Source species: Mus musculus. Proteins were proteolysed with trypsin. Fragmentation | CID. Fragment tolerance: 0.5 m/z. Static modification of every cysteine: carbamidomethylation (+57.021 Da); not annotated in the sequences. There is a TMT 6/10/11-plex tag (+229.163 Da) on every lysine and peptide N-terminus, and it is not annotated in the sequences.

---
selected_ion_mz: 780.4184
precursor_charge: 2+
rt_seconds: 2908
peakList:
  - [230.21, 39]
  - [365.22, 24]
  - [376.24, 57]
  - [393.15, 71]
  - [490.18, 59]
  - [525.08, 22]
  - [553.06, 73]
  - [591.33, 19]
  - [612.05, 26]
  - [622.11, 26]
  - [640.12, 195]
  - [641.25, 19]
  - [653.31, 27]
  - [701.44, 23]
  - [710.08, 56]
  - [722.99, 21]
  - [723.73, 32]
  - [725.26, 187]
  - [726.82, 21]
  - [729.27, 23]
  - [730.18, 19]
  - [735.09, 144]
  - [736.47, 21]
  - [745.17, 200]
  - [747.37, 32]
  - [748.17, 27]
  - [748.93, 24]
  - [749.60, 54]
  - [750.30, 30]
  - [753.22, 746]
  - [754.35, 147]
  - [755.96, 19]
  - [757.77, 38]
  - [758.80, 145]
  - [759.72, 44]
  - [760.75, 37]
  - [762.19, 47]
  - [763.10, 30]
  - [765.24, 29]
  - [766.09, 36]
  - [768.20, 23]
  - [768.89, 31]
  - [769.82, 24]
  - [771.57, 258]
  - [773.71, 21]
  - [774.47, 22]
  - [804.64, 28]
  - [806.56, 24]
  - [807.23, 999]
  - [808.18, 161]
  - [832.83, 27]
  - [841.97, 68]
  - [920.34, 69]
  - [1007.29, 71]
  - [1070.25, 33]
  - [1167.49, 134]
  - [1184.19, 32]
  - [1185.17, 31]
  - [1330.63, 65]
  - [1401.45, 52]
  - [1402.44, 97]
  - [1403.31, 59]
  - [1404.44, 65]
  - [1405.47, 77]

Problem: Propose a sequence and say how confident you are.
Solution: YCSIPGYNK - 0.99

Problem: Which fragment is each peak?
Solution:
365.22,a1
376.24,y1
393.15,b1
490.18,y2
525.08,a2
553.06,b2
612.05,a3
622.11,b3-H2O
640.12,b3
641.25,b3 M+1
653.31,y3
725.26,a4
735.09,b4-H2O
753.22,b4
754.35,b4 M+1
771.57,precursor-H2O^2+
807.23,y5
808.18,y5 M+1
920.34,y6
1070.25,b7
1167.49,y8

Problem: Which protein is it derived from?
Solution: Adamts3 protein (Adamts3, B2RY45), residues 1037 to 1045.

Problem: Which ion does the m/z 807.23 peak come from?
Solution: m/z 807.23 is y5: the last 5 residues (PGYNK), charge 1+.

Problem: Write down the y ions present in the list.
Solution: y1, y2, y3, y5, y6 and y8.

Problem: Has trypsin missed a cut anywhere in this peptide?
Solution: None were missed.